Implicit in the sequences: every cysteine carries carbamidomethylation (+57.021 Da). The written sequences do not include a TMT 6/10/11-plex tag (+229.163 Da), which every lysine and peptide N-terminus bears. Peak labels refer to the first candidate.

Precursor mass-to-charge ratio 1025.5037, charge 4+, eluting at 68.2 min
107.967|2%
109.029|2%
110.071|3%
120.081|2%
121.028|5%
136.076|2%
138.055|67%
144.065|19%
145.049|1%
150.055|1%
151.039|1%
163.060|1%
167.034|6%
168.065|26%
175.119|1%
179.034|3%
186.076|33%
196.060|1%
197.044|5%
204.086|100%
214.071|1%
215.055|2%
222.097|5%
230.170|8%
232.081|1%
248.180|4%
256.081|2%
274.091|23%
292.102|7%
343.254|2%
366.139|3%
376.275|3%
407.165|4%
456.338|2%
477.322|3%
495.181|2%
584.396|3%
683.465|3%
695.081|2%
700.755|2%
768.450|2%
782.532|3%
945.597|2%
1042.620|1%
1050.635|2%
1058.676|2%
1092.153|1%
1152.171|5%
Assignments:
mz,ion
376.275,y1 +K
477.322,y2 +T
343.254,b1 +L
456.338,b2 +L
584.396,b3 +Q
683.465,b4 +V
782.532,b5 +V
945.597,b6 +Y
1058.676,b7 +L
138.055,oxonium HexNAc fragment
144.065,oxonium HexNAc fragment
168.065,oxonium HexNAc-2H2O
186.076,oxonium HexNAc-H2O
204.086,oxonium HexNAc
366.139,oxonium HexHexNAc
700.755,Y0+++
768.450,Y1+++
1050.635,Y0++
1152.171,Y1++
110.071,Imm-H
136.076,Imm-Y
230.170,intact tag
Proposed peptides:
* LLQVVYLHSNNITK with an N-glycan of about 1997 Da, composition not settled, taking the precursor as the M+2 isotope peak (90%)
Neutral mass: 4097.986 Da

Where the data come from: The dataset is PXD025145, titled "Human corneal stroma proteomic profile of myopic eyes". Sample source (organism): Homo sapiens. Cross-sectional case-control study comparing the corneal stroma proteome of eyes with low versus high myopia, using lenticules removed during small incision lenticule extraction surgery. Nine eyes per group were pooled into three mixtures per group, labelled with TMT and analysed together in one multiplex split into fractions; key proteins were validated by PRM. Conditions of this sample: run type: fraction series; material: corneal stroma tissue (surgical lenticule); clinical group: myopia; tmt channels: low myopia (3 pools) and high myopia (3 pools); fraction: fraction 14. The digest was prepared with trypsin. Fragmentation was carried out by HCD, with Q Exactive as the instrument.